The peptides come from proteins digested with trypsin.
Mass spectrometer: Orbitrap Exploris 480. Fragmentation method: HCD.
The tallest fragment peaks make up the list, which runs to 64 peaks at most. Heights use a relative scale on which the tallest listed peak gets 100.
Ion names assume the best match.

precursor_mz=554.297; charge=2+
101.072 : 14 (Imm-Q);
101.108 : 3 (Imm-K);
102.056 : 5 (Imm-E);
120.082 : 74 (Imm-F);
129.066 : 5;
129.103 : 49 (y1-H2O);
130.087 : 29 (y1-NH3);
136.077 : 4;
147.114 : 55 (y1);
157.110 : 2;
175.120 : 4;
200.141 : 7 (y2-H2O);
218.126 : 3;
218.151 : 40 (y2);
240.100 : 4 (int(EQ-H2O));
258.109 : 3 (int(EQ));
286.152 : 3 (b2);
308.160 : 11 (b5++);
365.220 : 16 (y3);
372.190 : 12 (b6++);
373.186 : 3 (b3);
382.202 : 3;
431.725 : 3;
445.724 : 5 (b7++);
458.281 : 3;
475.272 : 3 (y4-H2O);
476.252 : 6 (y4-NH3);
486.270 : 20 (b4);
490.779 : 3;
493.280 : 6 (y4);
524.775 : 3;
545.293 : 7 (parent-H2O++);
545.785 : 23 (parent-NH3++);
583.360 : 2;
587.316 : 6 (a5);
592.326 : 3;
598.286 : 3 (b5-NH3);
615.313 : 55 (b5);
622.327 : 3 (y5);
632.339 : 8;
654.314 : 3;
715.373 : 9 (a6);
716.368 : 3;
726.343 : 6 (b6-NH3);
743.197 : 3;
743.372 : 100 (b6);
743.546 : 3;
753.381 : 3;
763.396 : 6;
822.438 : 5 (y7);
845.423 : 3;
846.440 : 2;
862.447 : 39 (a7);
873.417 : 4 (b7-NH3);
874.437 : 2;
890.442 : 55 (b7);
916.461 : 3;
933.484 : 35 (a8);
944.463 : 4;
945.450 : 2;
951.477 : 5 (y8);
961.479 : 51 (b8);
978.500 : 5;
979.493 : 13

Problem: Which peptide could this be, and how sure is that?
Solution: RESIEQFAK, 0.99

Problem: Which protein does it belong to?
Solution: Glutamyl-tRNA amidotransferase (C3Y92_09885, A0A4P6HLE9, Solidesulfovibrio carbinolicus), residues 61 to 69.

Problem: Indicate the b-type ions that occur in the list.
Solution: b2, b3, b4, b5, b6, b7 and b8.

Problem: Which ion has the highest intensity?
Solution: For m/z 743.372, the assignment is b6: the first 6 residues (RESIEQ), charge 1+.

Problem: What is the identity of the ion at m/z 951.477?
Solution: Assignment for m/z 951.477: y8, i.e. the last 8 residues (ESIEQFAK), charge 1+.